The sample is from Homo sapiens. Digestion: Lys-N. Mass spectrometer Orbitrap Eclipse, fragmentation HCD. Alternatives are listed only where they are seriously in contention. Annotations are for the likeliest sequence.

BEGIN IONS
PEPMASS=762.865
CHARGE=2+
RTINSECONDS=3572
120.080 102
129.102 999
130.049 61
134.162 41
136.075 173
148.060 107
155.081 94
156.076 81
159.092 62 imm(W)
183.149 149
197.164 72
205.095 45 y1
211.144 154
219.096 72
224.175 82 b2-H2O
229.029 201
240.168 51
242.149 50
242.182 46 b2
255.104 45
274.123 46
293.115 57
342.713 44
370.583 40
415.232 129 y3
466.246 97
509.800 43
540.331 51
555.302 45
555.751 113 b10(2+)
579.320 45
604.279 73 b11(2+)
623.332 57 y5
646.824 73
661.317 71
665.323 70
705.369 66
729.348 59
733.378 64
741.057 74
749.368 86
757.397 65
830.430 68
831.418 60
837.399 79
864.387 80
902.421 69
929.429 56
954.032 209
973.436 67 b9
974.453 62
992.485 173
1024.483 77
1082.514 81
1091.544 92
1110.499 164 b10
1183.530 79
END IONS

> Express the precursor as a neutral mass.
1523.715 Da. Working: subtract the proton mass 1.00728 from the m/z, then multiply by 2.

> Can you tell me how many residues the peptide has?
Peptide length = 13 residues.

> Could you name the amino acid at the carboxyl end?
W, that is, tryptophan.

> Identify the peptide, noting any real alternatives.
KIC[+57.0215]VNGDDAHPLW
Est. probability: 0.99
Could also be: none

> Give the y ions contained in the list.
y1, y3 and y5.

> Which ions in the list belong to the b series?
b2, b9, b10 and b11.